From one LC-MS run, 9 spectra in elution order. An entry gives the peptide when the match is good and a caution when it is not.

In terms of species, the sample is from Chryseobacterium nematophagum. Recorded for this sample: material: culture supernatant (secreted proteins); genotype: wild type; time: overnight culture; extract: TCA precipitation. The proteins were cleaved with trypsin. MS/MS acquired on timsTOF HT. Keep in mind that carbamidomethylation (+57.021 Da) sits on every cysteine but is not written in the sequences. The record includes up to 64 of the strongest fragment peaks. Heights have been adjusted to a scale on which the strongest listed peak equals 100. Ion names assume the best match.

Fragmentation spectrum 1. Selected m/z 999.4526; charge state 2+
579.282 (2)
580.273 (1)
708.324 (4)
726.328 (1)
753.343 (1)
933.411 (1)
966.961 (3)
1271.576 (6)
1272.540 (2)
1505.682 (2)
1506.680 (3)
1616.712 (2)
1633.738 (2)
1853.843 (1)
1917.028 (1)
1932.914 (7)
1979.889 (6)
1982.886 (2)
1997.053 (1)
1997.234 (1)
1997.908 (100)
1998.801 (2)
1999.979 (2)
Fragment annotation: 1271.576 -> y12; 1505.682 -> y14; 753.343 -> y14++; 1633.738 -> y15; 579.282 -> b5; 1616.712 -> y15-NH3; 966.961 -> p-CH4SO++; 1506.680 -> y14 M+1
ID: SYIQSFPNQGHTM[Oxidation]NASAK as its M+1 isotope
Match probability: 55%

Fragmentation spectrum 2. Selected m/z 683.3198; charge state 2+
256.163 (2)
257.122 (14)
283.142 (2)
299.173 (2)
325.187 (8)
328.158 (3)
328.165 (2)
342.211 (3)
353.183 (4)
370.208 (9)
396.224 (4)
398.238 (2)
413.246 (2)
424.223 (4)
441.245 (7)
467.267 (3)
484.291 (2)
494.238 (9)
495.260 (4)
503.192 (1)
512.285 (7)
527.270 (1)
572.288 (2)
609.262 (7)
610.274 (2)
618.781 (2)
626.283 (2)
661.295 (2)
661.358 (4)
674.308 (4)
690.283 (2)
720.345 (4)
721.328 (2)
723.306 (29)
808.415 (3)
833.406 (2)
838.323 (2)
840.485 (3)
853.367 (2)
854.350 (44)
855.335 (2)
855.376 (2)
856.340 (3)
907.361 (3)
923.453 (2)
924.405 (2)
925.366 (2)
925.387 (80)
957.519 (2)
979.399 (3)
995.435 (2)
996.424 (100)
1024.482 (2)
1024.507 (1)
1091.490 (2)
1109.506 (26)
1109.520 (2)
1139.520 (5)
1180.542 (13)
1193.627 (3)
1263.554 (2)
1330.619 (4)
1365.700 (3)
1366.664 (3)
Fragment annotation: 494.238 -> y4; 609.262 -> y5; 723.306 -> y6; 854.350 -> y7; 925.387 -> y8; 996.424 -> y9; 1109.506 -> y10; 1180.542 -> y11; 257.122 -> b3; 370.208 -> b4; 441.245 -> b5; 512.285 -> b6; 979.399 -> y9-NH3; 1091.490 -> y10-H2O; 353.183 -> b4-NH3; 424.223 -> b5-NH3; 495.260 -> b6-NH3; 342.211 -> a4; 484.291 -> a6; 674.308 -> p-H2O++; 299.173 -> internal NAL
ID: ANALAAMNN[Deamidated]SMTR
Match probability: 98%
Elemental formula: C53H92N18O20S2; Precursor mass error: +5.4 ppm

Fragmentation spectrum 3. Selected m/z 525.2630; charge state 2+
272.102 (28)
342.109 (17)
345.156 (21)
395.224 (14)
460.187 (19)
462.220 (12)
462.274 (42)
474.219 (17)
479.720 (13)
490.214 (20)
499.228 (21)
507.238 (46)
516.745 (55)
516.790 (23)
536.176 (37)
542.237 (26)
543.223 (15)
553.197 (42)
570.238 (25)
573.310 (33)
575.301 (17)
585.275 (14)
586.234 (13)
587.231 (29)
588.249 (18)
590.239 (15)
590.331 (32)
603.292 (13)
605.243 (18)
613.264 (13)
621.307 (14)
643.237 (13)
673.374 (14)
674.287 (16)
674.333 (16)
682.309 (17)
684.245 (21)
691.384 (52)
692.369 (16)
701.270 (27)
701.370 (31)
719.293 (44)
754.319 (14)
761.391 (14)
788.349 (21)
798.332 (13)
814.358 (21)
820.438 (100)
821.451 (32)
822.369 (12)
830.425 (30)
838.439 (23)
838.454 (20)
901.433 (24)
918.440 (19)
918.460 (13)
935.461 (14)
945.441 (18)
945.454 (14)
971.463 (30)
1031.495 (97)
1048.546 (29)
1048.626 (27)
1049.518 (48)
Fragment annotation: 462.274 -> y4; 590.331 -> y5; 691.384 -> y6; 838.454 -> y7; 935.461 -> y8; 460.187 -> b4; 588.249 -> b5; 719.293 -> b6; 573.310 -> y5-NH3; 673.374 -> y6-H2O; 820.438 -> y7-H2O; 918.440 -> y8-NH3; 342.109 -> b3-NH3; 570.238 -> b5-H2O; 701.270 -> b6-H2O; 814.358 -> b7-H2O; 516.745 -> p-NH3++; 1049.518 -> p
ID: NN[Ammonia-loss]FTQMIAK
Match probability: 55%
Competing matches: N[Ammonia-loss]NFTQMIAK, 20%
Positional isomers that this scan does not fully resolve.

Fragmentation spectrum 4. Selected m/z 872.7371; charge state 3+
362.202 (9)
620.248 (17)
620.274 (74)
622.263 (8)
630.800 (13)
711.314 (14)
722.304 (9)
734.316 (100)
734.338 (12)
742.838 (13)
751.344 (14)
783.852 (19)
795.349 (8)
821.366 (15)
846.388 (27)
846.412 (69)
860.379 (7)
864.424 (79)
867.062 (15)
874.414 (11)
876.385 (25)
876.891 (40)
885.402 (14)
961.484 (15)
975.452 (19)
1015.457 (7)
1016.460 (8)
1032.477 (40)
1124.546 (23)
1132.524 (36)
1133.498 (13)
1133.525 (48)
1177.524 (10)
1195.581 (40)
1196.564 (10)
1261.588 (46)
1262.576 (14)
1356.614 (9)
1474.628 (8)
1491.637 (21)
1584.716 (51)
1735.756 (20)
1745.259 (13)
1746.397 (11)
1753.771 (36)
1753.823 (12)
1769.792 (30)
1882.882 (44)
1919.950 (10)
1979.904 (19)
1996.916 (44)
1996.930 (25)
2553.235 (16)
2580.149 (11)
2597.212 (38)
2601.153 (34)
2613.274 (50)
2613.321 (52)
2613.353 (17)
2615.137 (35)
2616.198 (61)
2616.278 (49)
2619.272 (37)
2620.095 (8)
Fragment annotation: 620.274 -> y5; 734.316 -> y6; 975.452 -> y8; 1032.477 -> y9; 1133.525 -> y10; 1261.588 -> y11; 711.314 -> y12++; 876.891 -> y15++; 751.344 -> b6; 864.424 -> b7; 961.484 -> b8; 1124.546 -> b9; 1195.581 -> b10; 1584.716 -> b13; 821.366 -> b14++; 1769.792 -> b15; 885.402 -> b15++; 1882.882 -> b16; 1996.916 -> b17; 1015.457 -> y9-NH3; 1474.628 -> y13-H2O; 1735.756 -> y15-NH3; 846.412 -> b7-H2O; 783.852 -> b13-H2O++; 876.385 -> b15-H2O++; 1979.904 -> b17-NH3; 867.062 -> p-NH3+++; 2616.198 -> p; 620.248 -> internal PYACQ; 1016.460 -> y9-NH3 M+1
ID: SLYHYSIPYACQTGQINPCTN[Deamidated]K
Match probability: 90%
Elemental formula: C114H170N30O37S2; Precursor mass error: +4.2 ppm

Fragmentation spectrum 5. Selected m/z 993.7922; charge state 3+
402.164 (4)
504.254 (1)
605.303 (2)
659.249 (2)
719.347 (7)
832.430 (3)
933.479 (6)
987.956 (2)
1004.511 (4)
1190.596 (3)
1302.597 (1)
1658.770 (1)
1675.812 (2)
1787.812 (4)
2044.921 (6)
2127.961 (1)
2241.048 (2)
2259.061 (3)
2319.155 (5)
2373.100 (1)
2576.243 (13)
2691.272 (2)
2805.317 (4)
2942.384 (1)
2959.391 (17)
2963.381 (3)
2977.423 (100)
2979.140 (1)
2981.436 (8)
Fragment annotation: 504.254 -> y4; 605.303 -> y5; 719.347 -> y6; 832.430 -> y7; 933.479 -> y8; 1004.511 -> y9; 1190.596 -> y10; 1675.812 -> y15; 1658.770 -> y15-NH3
ID: TAN[Deamidated]DPCPSGFR[Deamidated]VPTSAEWATLNTNNTR
Match probability: 90%
Elemental formula: C125H191N37O46S; Precursor mass error: +2.8 ppm

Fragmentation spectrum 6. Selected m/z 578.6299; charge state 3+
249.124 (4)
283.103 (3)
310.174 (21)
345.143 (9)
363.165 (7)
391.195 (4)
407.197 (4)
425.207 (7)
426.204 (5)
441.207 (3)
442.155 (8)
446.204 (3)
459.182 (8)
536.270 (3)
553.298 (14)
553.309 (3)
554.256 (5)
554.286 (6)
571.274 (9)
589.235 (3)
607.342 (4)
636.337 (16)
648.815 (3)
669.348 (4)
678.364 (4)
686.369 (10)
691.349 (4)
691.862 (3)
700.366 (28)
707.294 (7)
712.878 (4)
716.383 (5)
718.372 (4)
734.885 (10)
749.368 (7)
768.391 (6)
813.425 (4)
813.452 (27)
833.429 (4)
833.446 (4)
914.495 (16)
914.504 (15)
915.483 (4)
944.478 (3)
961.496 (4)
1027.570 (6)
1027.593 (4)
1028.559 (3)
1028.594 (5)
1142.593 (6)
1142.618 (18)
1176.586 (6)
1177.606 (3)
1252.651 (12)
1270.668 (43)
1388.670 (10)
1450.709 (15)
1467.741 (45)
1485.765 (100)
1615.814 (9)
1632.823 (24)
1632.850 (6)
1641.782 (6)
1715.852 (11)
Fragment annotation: 310.174 -> y2; 425.207 -> y3; 553.298 -> y4; 700.366 -> y5; 813.452 -> y6; 914.495 -> y7; 1027.593 -> y8; 1142.618 -> y9; 1270.668 -> y10; 686.369 -> y11++; 1485.765 -> y12; 1632.823 -> y13; 249.124 -> b2; 363.165 -> b3; 707.294 -> b6; 407.197 -> y3-H2O; 536.270 -> y4-NH3; 1252.651 -> y10-H2O; 1467.741 -> y12-H2O; 1615.814 -> y13-NH3; 446.204 -> b4-H2O; 345.143 -> internal TQD; 391.195 -> internal FKD; 459.182 -> internal NTQD; 1028.594 -> y8 M+1
ID: TFNTQDLTLFKDYK
Match probability: 99%
Elemental formula: C80H120N18O25; Precursor mass error: +0.4 ppm

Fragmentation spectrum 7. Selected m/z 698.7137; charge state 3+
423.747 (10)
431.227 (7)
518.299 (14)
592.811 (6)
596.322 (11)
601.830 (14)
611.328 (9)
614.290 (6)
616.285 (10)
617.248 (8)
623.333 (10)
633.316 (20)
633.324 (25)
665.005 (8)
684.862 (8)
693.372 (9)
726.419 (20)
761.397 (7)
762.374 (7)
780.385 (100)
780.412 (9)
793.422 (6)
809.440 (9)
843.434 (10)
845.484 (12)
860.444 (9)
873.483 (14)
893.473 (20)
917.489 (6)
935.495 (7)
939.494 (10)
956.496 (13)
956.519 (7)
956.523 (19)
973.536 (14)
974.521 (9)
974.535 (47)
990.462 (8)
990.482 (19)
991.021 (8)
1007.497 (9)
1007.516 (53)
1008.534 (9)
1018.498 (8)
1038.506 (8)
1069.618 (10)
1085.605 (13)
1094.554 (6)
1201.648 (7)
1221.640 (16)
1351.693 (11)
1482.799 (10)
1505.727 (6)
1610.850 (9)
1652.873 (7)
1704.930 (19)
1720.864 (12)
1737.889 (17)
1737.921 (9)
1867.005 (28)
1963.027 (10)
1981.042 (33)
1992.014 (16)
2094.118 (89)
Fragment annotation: 518.299 -> y4; 633.324 -> y5; 780.385 -> y6; 893.473 -> y7; 1007.516 -> y8; 1221.640 -> y10; 611.328 -> y10++; 684.862 -> y11++; 1610.850 -> y13; 1867.005 -> y15; 1981.042 -> y16; 991.021 -> y16++; 726.419 -> b6; 873.483 -> b7; 974.535 -> b8; 1201.648 -> b10; 974.521 -> b16++; 616.285 -> y5-NH3; 762.374 -> y6-H2O; 990.482 -> y8-NH3; 1351.693 -> y11-NH3; 1720.864 -> y14-H2O; 1963.027 -> y16-H2O; 956.519 -> b8-H2O; 1069.618 -> b9-H2O; 592.811 -> b10-NH3++; 780.412 -> b13-NH3++; 845.484 -> a7; 2094.118 -> p
ID: INKQELFTINIFDQ[Deamidated]NKK
Match probability: 55%
Competing matches: INKQELFTINIFDQN[Deamidated]KK, 40%
Positional isomers that this scan does not fully resolve.

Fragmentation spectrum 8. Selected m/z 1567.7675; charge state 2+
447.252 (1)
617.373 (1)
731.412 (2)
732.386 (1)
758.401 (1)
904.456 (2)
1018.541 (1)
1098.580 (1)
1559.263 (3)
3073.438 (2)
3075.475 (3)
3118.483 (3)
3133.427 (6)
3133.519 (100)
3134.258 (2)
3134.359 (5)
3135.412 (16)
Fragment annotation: 447.252 -> y4; 617.373 -> y6; 732.386 -> y7; 1098.580 -> b10; 1559.263 -> p-NH3++
ID: VTSEILNNNLISSTTDYSYQ[Deamidated]SAN[Deamidated]GLNVSK
Match probability: 45%
Competing matches: VTSEILN[Deamidated]NNLISSTTDYSYQSAN[Deamidated]GLNVSK, 5%
Positional isomers that this scan does not fully resolve.

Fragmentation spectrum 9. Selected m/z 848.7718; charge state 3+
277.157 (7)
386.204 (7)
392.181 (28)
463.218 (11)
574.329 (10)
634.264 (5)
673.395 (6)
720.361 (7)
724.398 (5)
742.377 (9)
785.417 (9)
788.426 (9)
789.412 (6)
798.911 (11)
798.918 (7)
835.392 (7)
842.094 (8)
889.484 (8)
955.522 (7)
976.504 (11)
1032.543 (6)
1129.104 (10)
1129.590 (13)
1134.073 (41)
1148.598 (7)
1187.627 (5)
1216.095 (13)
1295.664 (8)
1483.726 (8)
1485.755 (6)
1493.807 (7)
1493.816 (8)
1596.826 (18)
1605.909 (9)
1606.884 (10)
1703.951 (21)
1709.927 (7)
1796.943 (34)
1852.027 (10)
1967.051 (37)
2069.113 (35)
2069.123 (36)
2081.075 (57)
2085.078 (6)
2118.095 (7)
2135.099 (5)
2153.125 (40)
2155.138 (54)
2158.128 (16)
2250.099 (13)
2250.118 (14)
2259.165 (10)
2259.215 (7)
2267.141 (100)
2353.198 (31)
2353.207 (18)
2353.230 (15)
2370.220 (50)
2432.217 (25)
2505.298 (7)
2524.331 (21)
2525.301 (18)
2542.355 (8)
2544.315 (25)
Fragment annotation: 574.329 -> y5; 673.395 -> y6; 788.426 -> y7; 889.484 -> y8; 976.504 -> y9; 1148.598 -> y11; 1295.664 -> y12; 1483.726 -> y14; 742.377 -> y14++; 1596.826 -> y15; 798.918 -> y15++; 1709.927 -> y16; 1796.943 -> y17; 955.522 -> y18++; 1967.051 -> y19; 2153.125 -> y21; 1216.095 -> y23++; 277.157 -> b2; 392.181 -> b3; 463.218 -> b4; 835.392 -> b8; 386.204 -> y7-NH3++; 1032.543 -> y20-H2O++; 2135.099 -> y21-H2O; 2250.118 -> y22-H2O
ID: IYDAN[Deamidated]GLSLLTSFATSTDVAEAKR
Match probability: 70%
Competing matches: IYDANGLSLLTSFATSTDVAEAKR as its M+1 isotope, 25%
A deamidated peptide is hard to tell from a heavier isotope of the unmodified one.